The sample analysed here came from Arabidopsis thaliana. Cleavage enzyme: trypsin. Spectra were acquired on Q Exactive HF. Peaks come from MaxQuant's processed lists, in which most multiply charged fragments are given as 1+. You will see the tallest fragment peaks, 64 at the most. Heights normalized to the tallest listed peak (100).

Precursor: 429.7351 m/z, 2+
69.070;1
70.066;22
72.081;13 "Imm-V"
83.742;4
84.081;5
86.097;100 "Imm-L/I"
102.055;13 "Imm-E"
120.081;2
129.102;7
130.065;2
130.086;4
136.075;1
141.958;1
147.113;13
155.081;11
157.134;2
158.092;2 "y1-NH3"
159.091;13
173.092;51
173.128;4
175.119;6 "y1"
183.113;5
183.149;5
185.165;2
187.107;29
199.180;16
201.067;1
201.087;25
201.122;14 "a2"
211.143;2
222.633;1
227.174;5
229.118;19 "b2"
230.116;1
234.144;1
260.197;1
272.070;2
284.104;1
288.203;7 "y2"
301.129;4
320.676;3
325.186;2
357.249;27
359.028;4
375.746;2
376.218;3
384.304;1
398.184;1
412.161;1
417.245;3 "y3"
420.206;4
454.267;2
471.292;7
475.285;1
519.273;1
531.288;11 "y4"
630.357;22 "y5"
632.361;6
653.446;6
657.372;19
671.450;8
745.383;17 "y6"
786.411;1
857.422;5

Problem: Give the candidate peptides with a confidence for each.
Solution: IDVNELR
Conf.: 90%

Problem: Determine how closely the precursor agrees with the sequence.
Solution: Theoretical m/z 429.7376; mass error -5.9 ppm.

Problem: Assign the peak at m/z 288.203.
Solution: m/z 288.203 is due to y2, that is, the last 2 residues (LR), charge 1+.